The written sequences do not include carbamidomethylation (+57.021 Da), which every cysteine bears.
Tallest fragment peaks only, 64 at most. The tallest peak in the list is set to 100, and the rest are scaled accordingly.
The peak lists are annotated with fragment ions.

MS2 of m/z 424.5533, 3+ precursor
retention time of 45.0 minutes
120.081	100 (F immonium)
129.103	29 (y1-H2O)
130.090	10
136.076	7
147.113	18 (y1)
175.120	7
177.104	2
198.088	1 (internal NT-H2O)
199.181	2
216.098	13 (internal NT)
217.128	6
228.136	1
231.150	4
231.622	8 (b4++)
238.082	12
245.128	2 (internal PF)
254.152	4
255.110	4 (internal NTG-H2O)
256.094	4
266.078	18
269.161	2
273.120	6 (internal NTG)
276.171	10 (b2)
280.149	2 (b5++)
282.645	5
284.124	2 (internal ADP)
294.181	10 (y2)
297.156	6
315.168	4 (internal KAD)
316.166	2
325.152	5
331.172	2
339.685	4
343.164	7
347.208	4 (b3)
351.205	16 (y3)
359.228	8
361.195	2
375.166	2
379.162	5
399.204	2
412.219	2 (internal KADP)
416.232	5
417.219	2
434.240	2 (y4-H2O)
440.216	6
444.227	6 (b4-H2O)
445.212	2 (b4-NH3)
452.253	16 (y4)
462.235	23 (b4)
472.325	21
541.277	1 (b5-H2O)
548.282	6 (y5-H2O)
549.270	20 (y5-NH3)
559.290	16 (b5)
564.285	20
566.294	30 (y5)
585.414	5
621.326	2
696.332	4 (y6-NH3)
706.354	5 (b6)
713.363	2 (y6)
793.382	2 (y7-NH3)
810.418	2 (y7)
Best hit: FKADPFNTGFK, probability 0.99
Theoretical neutral mass: 1270.6346 Da; Precursor error: +2.7 ppm; Share of listed intensity explained: 66%; Bonds covered: 9 of 10; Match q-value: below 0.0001; Residues whose order the peaks leave open: F1-K2

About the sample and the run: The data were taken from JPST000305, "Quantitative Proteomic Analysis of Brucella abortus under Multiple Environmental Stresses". Sample origin: Brucella abortus. Recorded for this sample: strain: 104-M; material: cells. Proteins were proteolysed with trypsin. The experiment used Q Exactive as its mass spectrometer.